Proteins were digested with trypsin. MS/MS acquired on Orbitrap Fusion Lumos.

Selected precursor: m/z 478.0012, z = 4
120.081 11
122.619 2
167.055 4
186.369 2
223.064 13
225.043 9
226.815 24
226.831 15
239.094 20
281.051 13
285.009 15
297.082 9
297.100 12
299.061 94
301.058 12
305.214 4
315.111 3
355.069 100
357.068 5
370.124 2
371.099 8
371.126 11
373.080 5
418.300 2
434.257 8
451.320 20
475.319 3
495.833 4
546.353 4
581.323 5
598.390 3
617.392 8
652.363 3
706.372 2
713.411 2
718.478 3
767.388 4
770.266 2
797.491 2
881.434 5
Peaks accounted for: 451.320 -> y1 +K[+304.2071], 598.390 -> y2 +F, 713.411 -> y3 +D, 434.257 -> b1 +[+304.2071]-E, 581.323 -> b2 +F, 652.363 -> b3 +A, 767.388 -> b4 +D, 881.434 -> b5 +N, 120.081 -> F immonium, 305.214 -> cleaved tag
Assignment: [+304.2071]-EFADNLDSDFK[+304.2071]
How sure: fairly high, 90%
Other possibilities: none in contention
Molecular formula: C73[13C]14H131N15[15N]4O28
Calculated monoisotopic mass: 1907.9762 Da
Precursor error: -0.3 ppm
Intensity explained: 14%
Bonds covered: 8 of 10
Precursor neutral mass: 1907.976 Da